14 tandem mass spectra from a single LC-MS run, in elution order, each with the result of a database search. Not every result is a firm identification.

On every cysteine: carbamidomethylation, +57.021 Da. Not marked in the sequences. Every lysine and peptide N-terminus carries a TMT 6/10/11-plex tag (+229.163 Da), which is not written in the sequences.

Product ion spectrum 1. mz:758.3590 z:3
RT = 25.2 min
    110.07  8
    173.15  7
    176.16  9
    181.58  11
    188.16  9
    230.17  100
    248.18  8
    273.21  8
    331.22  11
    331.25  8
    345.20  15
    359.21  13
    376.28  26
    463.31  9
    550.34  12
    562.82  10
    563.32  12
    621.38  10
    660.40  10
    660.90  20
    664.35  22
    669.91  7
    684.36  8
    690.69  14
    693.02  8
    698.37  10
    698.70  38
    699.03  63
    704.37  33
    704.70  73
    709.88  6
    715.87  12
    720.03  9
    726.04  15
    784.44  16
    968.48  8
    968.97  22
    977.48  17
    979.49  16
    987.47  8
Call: ES(ph)SNSRDRM(ox)TYASSK - 35%; ESS(ph)NSRDRM(ox)TYASSK - 30%; ESSNS(ph)RDRM(ox)TYASSK - 20%; another sequence or form - 15%
Organism: Plasmodium falciparum
Marked peaks, taking the likeliest candidate: y1 (376.28) | y2 (463.31) | y3 (550.34) | y4 (621.38) | y5 (784.44) | b1 (359.21) | b7-H3PO4 (987.47) | a1 (331.22) | tag ion (230.17)

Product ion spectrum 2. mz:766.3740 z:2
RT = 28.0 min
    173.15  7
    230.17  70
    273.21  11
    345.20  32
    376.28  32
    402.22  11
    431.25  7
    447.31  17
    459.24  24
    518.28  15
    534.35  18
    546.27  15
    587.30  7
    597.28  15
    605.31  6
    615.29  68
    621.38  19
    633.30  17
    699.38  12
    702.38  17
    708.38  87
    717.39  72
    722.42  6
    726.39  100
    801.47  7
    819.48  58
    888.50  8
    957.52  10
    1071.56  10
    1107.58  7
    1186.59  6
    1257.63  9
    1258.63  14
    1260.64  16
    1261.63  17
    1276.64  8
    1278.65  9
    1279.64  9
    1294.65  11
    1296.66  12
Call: DGGSS(ph)PTSSAK - 98%
Intensity explained: 53% | Organism: Plasmodium falciparum
Marked peaks: y1 (376.28) | y2 (447.31) | y3 (534.35) | y4 (621.38) | y5 (722.42) | y6 (819.48) | b1 (345.20) | b2 (402.22) | b3 (459.24) | b4 (546.27) | y6-H2O (801.47) | y7-H3PO4 (888.50) | b5-H3PO4 (615.29) | a3 (431.25) | a4 (518.28) | prec-H3PO4(2+) (717.39) | tag ion (230.17)

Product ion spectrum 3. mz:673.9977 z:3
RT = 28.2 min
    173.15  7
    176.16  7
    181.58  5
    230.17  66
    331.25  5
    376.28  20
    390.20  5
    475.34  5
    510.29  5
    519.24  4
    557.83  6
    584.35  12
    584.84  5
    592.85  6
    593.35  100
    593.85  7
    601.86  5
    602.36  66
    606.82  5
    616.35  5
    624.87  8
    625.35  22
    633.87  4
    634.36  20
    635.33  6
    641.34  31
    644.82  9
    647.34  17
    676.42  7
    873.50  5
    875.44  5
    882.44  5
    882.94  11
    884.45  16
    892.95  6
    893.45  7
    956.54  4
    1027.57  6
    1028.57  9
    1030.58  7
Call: CENKNS(ph)DSGNK - 90%
Intensity explained: 29% | Organism: Plasmodium falciparum
Marked peaks: y1 (376.28) | y4 (634.36) | b1 (390.20) | b2 (519.24) | y4-H2O (616.35) | b7-H3PO4(2+) (644.82) | prec-H3PO4(3+) (641.34) | tag ion (230.17)

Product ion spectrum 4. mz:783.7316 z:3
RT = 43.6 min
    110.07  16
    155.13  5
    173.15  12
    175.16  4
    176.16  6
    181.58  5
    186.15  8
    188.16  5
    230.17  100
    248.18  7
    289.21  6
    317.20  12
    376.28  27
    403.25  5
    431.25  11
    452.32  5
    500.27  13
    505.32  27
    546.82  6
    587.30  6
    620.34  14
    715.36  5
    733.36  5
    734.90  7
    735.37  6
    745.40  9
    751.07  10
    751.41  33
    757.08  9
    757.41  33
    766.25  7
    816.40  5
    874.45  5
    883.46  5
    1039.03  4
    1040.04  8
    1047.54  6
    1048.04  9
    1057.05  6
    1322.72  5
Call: SNS(ph)SQTITEKDDEK - 55%; SNSSQT(ph)ITEKDDEK - 30%; SNSS(ph)QTITEKDDEK - 10%
Organism: Plasmodium falciparum
Marked peaks, taking the likeliest candidate: y1 (376.28) | y2 (505.32) | y3 (620.34) | y4 (735.37) | y5(2+) (546.82) | y7 (1322.72) | b1 (317.20) | b2 (431.25) | b3-H3PO4 (500.27) | b4-H3PO4 (587.30) | b5-H3PO4 (715.36) | b6-H3PO4 (816.40) | a1 (289.21) | a2 (403.25) | prec-H3PO4(3+) (751.07) | tag ion (230.17)

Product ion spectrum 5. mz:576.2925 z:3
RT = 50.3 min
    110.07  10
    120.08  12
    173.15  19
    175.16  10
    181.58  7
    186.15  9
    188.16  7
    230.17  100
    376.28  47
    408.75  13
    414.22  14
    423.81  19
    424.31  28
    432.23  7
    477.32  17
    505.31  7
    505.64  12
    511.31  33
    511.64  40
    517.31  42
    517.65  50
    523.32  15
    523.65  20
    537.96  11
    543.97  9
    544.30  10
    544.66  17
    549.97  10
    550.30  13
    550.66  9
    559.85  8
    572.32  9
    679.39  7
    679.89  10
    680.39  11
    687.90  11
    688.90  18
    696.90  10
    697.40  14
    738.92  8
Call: SDS(ph)S(ph)DLKK - 70%; S(ph)DSS(ph)DLKK - 10%; S(ph)DS(ph)SDLKK - 10%
Organism: Plasmodium falciparum
Marked peaks, taking the likeliest candidate: y1 (376.28) | y3(2+) (423.81) | b2 (432.23) | b2-H2O (414.22) | tag ion (230.17)

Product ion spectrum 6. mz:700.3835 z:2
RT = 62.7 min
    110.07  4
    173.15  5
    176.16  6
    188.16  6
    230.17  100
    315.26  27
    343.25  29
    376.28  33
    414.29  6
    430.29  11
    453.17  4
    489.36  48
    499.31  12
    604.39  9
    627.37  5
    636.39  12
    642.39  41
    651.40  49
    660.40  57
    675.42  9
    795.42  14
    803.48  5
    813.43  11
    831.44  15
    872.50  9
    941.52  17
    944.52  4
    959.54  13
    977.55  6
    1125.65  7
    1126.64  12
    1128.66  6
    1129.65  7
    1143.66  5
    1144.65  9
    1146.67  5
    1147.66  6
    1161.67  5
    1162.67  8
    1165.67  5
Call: ISS(ph)QADIK - 99%
Intensity explained: 58% | Organism: Plasmodium falciparum
Marked peaks: y1 (376.28) | y2 (489.36) | y3 (604.39) | y4 (675.42) | y5 (803.48) | b1 (343.25) | b2 (430.29) | y6-H3PO4 (872.50) | y7-H3PO4 (959.54) | b3-H3PO4 (499.31) | b4-H3PO4 (627.37) | b6-H3PO4 (813.43) | a1 (315.26) | prec-H3PO4(2+) (651.40) | tag ion (230.17)

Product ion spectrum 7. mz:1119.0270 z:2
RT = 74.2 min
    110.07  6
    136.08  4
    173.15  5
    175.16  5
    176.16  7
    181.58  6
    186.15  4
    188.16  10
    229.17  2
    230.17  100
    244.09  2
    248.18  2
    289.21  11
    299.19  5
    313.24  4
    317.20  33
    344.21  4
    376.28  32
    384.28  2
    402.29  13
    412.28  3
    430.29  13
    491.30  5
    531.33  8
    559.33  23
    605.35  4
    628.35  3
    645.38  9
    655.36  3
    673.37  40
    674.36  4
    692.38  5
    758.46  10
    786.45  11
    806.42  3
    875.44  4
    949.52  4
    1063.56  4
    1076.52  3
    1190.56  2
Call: SIENIYNSNS(ph)NSNDK - 85%; SIENIYNS(ph)NSNSNDK - 10%
Intensity explained: 84% | Organism: Plasmodium falciparum
Marked peaks, taking the likeliest candidate: y1 (376.28) | y2 (491.30) | y3 (605.35) | y4 (692.38) | y5 (806.42) | b1 (317.20) | b2 (430.29) | b3 (559.33) | b4 (673.37) | b5 (786.45) | b6 (949.52) | b7 (1063.56) | y4-H2O (674.36) | y6-H3PO4 (875.44) | y8-H3PO4 (1076.52) | y9-H3PO4 (1190.56) | b2-H2O (412.28) | b4-H2O (655.36) | a1 (289.21) | a2 (402.29) | a3 (531.33) | a4 (645.38) | a5 (758.46) | internal-EN (244.09) | imm Y (136.08) | tag ion (230.17)

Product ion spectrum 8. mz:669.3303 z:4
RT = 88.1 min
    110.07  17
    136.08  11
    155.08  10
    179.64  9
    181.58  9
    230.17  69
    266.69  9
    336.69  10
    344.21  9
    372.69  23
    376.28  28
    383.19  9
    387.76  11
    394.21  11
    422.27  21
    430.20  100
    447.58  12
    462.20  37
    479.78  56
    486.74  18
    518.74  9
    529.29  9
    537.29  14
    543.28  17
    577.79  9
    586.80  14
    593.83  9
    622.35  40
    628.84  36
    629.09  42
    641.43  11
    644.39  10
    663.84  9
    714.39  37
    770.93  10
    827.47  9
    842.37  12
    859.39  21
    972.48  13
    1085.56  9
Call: RM(ox)CDDLLSPGIDDS(ph)IERK - 99%
Intensity explained: 52% | Organism: Plasmodium falciparum
Marked peaks: y1 (376.28) | y2(2+) (266.69) | y4(2+) (387.76) | b5(2+) (462.20) | b6(2+) (518.74) | y3-NH3 (644.39) | y5-H3PO4(2+) (422.27) | y6-H3PO4(2+) (479.78) | y7-H3PO4(2+) (537.29) | y8-H3PO4(2+) (593.83) | y9-H3PO4(2+) (622.35) | y11-H3PO4(2+) (714.39) | y12-H3PO4(2+) (770.93) | y13-H3PO4(2+) (827.47) | b5-CH4SO (859.39) | b6-CH4SO (972.48) | b7-CH4SO (1085.56) | internal-PGID (383.19) | tag ion (230.17)

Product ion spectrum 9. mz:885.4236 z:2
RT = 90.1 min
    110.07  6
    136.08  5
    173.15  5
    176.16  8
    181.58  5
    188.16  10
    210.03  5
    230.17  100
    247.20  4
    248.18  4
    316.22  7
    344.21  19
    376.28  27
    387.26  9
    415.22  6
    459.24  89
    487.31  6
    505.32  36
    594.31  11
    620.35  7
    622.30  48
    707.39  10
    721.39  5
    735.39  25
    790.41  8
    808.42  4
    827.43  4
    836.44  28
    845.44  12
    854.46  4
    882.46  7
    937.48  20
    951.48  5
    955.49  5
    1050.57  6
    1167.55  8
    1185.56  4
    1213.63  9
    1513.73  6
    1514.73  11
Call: NDYIFS(ph)TDEK - 98%
Intensity explained: 82% | Organism: Plasmodium falciparum
Marked peaks: y1 (376.28) | y2 (505.32) | y3 (620.35) | y4 (721.39) | b1 (344.21) | b2 (459.24) | b3 (622.30) | b4 (735.39) | b5 (882.46) | y2-H2O (487.31) | y5-H3PO4 (790.41) | y6-H3PO4 (937.48) | y7-H3PO4 (1050.57) | y8-H3PO4 (1213.63) | b6-H3PO4 (951.48) | b8-H3PO4 (1167.55) | a1 (316.22) | a3 (594.31) | a4 (707.39) | a5 (854.46) | prec-H3PO4(2+) (836.44) | imm Y (136.08) | tag ion (230.17)

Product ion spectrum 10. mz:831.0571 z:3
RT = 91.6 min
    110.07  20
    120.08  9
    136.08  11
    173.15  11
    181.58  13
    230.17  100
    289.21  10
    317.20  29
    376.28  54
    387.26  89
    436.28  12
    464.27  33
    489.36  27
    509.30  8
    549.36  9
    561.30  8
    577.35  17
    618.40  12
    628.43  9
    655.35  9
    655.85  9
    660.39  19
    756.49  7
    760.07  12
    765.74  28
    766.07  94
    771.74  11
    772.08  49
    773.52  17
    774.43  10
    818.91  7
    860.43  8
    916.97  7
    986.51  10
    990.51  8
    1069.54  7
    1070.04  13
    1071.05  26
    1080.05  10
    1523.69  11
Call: SFIT(ph)NET(ph)YEEDQRIK - 90%
Intensity explained: 57% | Organism: Plasmodium falciparum
Marked peaks: y1 (376.28) | y2 (489.36) | y4 (773.52) | y4(2+) (387.26) | y6(2+) (509.30) | y8(2+) (655.35) | b1 (317.20) | b2 (464.27) | b3 (577.35) | y3-NH3 (628.43) | y4-NH3 (756.49) | b4-H3PO4 (660.39) | b5-H3PO4 (774.43) | a1 (289.21) | a2 (436.28) | a3 (549.36) | imm F (120.08) | imm Y (136.08) | tag ion (230.17) | y8(2+) isotope (655.85)

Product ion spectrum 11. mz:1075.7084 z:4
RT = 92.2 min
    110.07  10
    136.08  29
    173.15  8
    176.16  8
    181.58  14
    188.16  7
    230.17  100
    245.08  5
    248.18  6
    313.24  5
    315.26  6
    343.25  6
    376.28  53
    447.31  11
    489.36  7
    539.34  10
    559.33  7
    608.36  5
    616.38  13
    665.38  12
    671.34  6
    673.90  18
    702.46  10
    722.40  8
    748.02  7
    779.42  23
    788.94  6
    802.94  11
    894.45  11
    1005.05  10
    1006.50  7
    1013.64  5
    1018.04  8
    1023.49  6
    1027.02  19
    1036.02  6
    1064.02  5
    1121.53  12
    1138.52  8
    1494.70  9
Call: KDKGDDEEYEDDDEENDDGYDEDGGGS(ph)YK - 99%
Intensity explained: 70% | Organism: Plasmodium falciparum
Marked peaks: y1 (376.28) | y2 (539.34) | b2 (702.46) | b5(2+) (616.38) | b6(2+) (673.90) | b8(2+) (802.94) | b11(2+) (1006.50) | b11(3+) (671.34) | b12(2+) (1064.02) | b13(2+) (1121.53) | b13(3+) (748.02) | y3-H3PO4 (608.36) | y4-H3PO4 (665.38) | y5-H3PO4 (722.40) | y6-H3PO4 (779.42) | y7-H3PO4 (894.45) | y8-H3PO4 (1023.49) | y9-H3PO4 (1138.52) | internal-DE (245.08) | imm Y (136.08) | tag ion (230.17)

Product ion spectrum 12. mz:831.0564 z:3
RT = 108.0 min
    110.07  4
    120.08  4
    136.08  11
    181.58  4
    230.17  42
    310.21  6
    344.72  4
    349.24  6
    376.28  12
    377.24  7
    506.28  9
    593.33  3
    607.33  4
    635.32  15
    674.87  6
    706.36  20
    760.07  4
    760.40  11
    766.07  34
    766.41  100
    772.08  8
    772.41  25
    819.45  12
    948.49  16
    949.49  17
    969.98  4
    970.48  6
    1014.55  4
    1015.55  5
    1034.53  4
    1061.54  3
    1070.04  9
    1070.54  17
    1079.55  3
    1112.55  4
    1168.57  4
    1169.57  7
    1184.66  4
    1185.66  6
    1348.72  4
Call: FEEALEYGIS(ph)QES(ph)SRK - 70%; FEEALEYGIS(ph)QESS(ph)RK - 20%
Organism: Plasmodium falciparum
Marked peaks, taking the likeliest candidate: y1 (376.28) | y3(2+) (310.21) | b1 (377.24) | b2 (506.28) | b3 (635.32) | b4 (706.36) | b5 (819.45) | b6 (948.49) | b8 (1168.57) | y4-H3PO4(2+) (344.72) | a1 (349.24) | a3 (607.33) | imm F (120.08) | imm Y (136.08) | tag ion (230.17) | b6 isotope (949.49)

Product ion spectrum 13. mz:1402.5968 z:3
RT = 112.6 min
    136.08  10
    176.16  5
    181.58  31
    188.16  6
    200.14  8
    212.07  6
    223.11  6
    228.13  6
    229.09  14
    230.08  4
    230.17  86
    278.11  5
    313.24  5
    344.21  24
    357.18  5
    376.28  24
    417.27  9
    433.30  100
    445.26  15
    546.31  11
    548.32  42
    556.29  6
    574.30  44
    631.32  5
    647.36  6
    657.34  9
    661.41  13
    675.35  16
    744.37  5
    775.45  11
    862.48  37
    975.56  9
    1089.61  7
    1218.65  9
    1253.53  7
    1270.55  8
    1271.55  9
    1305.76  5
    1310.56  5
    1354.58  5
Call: NTETSS(ph)NNNDT(ph)PSNNNDTSSYNNIENISNIDGK - 15%; NTETS(ph)SNNNDT(ph)PSNNNDTSSYNNIENISNIDGK - 10%; another sequence or form - 75%
Marked peaks, taking the likeliest candidate: y1 (376.28) | y2 (433.30) | y3 (548.32) | y4 (661.41) | y5 (775.45) | y6 (862.48) | y7 (975.56) | y8 (1089.61) | y9 (1218.65) | b1 (344.21) | b2 (445.26) | b3 (574.30) | b4 (675.35) | b3-H2O (556.29) | b4-H2O (657.34) | b5-H2O (744.37) | a2 (417.27) | a3 (546.31) | a4 (647.36) | internal-NI-CO (200.14) | internal-NI (228.13) | internal-NN (229.09) | internal-ND (230.08) | internal-YN (278.11) | internal-NIE (357.18) | imm Y (136.08) | tag ion (230.17)

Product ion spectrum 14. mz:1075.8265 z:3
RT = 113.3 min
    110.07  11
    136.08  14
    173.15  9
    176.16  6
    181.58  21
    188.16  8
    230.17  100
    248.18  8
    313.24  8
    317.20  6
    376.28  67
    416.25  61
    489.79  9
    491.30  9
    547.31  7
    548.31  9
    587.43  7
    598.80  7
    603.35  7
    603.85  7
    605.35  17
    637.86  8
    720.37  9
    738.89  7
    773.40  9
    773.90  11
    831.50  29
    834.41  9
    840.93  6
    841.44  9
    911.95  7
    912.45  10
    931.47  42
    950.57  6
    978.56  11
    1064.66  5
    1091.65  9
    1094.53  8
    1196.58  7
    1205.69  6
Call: KEDFINS(ph)SDS(ph)YNIYPNDNDK - 45%; KEDFINS(ph)SDSY(ph)NIYPNDNDK - 35%; KEDFINSS(ph)DS(ph)YNIYPNDNDK - 5%
Organism: Plasmodium falciparum
Marked peaks, taking the likeliest candidate: y1 (376.28) | y2 (491.30) | y3 (605.35) | y4 (720.37) | y5 (834.41) | y6 (931.47) | y7 (1094.53) | b1 (587.43) | b3 (831.50) | b3(2+) (416.25) | b4 (978.56) | b4(2+) (489.79) | b5 (1091.65) | b6 (1205.69) | b6(2+) (603.35) | b7-H3PO4(2+) (637.86) | b9-H3PO4(2+) (738.89) | a4 (950.57) | imm Y (136.08) | tag ion (230.17) | b6(2+) isotope (603.85)

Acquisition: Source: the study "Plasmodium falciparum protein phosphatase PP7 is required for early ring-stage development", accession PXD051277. The sample was obtained from Plasmodium falciparum 3D7. Experimental condition: strain: 3D7 DiCre PP7-HA:loxP; material: schizonts (saponin-lysed parasite pellet); medium: RPMI 1640 with Albumax II in human erythrocytes; extract: SMOAC phosphopeptide enrichment, basic reversed-phase fractionation; tmt channels: vehicle (DMSO) vs rapamycin-induced PP7 disruption, 5 each; fraction: fraction 4. Peptides were generated by digestion with trypsin. Precursors were fragmented using HCD; instrument: Orbitrap Eclipse.